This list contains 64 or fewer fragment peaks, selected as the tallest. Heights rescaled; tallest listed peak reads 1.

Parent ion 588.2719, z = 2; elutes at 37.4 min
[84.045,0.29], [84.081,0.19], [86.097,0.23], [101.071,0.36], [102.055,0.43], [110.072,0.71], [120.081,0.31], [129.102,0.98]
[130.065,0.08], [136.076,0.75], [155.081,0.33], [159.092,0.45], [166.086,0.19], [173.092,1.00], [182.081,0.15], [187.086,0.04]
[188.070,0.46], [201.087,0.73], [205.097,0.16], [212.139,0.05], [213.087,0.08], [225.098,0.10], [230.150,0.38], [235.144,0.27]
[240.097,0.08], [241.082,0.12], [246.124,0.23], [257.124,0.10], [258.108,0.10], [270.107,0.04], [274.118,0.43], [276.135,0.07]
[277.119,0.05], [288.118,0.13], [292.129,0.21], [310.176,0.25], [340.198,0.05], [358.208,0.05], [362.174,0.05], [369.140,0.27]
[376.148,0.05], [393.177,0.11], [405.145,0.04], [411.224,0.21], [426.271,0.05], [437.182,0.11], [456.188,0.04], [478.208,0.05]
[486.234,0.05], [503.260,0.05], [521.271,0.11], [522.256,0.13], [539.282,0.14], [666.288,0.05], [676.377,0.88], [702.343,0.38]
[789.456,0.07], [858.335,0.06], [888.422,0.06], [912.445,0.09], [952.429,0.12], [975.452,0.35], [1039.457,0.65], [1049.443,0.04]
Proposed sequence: AESWYQTKY
Reliability: near certain, 99%
Other candidates: none found
Monoisotopic mass: 1174.5295 Da
Explained intensity: 44%
Backbone bonds with an ion: 7 of 8
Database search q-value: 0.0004
Neutral mass: 1174.529 Da
Stretches of unproven order: A1-E2
Fragment annotation: 84.045 -> E-H2O immonium, 84.081 -> K-NH3 immonium, 101.071 -> Q immonium, 102.055 -> E immonium, 136.076 -> Y immonium, 159.092 -> W immonium, 173.092 -> a2, 182.081 -> y1, 201.087 -> b2, 270.107 -> b3-H2O, 288.118 -> b3, 310.176 -> y2, 340.198 -> internal QTK-H2O, 358.208 -> internal QTK, 393.177 -> internal YQT, 411.224 -> y3, 437.182 -> internal SWY, 456.188 -> b4-H2O, 478.208 -> internal WYQ, 521.271 -> y4-H2O, 522.256 -> y4-NH3, 539.282 -> y4, 702.343 -> y5, 888.422 -> y6, 975.452 -> y7

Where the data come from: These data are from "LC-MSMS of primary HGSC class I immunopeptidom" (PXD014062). The sample originates from Homo sapiens. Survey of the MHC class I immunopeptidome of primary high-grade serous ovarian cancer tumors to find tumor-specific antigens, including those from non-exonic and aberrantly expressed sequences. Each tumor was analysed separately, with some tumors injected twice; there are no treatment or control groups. Recorded for this sample: material: ovarian tumor tissue; clinical group: high-grade serous ovarian carcinoma; extract: MHC class I immunoprecipitated peptides (W6/32). There was no protease digestion in this experiment. Instrument for these spectra: Q Exactive HF.